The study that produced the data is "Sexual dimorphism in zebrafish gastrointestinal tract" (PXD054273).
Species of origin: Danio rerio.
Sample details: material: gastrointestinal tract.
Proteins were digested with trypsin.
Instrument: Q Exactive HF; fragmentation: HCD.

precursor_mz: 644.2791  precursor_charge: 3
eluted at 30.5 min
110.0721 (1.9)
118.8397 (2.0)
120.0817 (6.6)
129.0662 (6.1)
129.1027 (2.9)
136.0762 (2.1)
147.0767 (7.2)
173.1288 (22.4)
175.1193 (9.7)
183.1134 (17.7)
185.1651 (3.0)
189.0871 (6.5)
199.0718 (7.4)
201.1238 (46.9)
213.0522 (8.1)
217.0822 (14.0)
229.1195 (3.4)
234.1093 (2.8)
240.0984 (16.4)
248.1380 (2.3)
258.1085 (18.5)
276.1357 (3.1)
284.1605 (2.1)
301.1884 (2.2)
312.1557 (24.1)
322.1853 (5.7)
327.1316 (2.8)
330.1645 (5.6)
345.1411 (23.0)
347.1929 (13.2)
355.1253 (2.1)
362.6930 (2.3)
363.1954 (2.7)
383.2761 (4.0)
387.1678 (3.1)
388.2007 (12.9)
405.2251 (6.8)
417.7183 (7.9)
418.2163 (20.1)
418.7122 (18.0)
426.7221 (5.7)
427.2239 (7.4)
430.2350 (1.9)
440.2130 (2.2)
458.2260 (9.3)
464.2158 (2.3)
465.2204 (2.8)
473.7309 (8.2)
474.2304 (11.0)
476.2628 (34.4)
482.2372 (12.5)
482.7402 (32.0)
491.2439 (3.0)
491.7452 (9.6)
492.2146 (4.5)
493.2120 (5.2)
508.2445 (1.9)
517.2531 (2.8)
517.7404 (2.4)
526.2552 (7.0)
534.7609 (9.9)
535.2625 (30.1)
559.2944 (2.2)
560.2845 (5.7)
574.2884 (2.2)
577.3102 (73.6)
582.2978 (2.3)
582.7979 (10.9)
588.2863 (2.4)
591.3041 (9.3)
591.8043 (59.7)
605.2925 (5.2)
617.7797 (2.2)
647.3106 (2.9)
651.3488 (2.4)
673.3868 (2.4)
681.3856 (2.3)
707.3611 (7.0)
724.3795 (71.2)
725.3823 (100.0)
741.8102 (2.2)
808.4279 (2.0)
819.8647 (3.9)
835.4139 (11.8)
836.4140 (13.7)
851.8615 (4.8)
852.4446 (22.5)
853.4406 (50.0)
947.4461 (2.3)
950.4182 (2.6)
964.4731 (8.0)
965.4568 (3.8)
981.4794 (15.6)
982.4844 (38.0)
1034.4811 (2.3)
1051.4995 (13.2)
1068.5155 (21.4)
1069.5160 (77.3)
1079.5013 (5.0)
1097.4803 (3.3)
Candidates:
* DLGYTM[Oxidation]HFDTSSGQAER	90%
Elemental formula: C80H119N23O31S
Precursor error: -0.4 ppm
Matched intensity: 8%
Cleavages seen: 8 of 16
Organism: Danio rerio
Neutral mass: 1929.815 Da
Assignments:
* 175.1193 = y1
* 560.2845 = y5
* 647.3106 = y6
* 950.4182 = y9
* 1097.4803 = y10
* 617.7797 = y11(2+)
* 741.8102 = y13(2+)
* 851.8615 = y15(2+)
* 229.1195 = b2
* 819.8647 = y15-CH4SO(2+)
* 201.1238 = a2
* 110.0721 = H immonium
* 120.0817 = F immonium
* 136.0762 = Y immonium